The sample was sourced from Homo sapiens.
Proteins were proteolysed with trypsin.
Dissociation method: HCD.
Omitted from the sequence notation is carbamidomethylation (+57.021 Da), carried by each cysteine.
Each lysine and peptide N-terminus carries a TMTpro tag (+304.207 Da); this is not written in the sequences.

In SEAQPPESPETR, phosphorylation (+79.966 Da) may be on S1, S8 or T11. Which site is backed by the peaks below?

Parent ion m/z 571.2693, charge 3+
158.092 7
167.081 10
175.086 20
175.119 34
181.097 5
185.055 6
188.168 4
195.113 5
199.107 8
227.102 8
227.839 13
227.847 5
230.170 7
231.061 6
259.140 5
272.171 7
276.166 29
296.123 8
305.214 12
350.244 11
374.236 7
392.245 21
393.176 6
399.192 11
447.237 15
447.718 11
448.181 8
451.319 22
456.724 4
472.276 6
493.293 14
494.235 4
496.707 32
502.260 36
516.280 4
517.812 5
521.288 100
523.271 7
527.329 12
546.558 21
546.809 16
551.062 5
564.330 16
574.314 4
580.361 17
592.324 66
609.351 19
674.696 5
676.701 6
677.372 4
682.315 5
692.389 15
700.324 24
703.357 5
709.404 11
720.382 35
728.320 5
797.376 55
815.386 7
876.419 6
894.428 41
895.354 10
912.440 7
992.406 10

Judged by y(2) at 276.166 and y(4) at 502.260, the fit is to S8 and not to T11. Modification at S8 explains b(2) at 521.288, b(3) at 592.324 and b(4) at 720.382; modification at S1 does not. The modification is placed on S8, which gives SEAQPPES[Phospho]PETR.

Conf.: firm, 99%
Assignments: y(1) = 175.119; y(2) = 276.166; y(4) = 502.260; y(7) = 895.354; y(7)²⁺ = 448.181; y(8) = 992.406; y(8)²⁺ = 496.707; b(1) = 392.245; b(2) = 521.288; b(3) = 592.324; b(4) = 720.382; y(1)-NH3 = 158.092; y(2)-NH3 = 259.140; y(6)-H3PO4 = 700.324; y(7)-H3PO4 = 797.376; y(7)-H3PO4²⁺ = 399.192; y(8)-H3PO4 = 894.428; y(8)-H3PO4²⁺ = 447.718; b(3)-H2O = 574.314; b(4)-NH3 = 703.357; a(2) = 493.293; a(3) = 564.330; a(4) = 692.389; internal-PP = 195.113; internal-PE-CO = 199.107; internal-PE = 227.102; intact tag = 305.214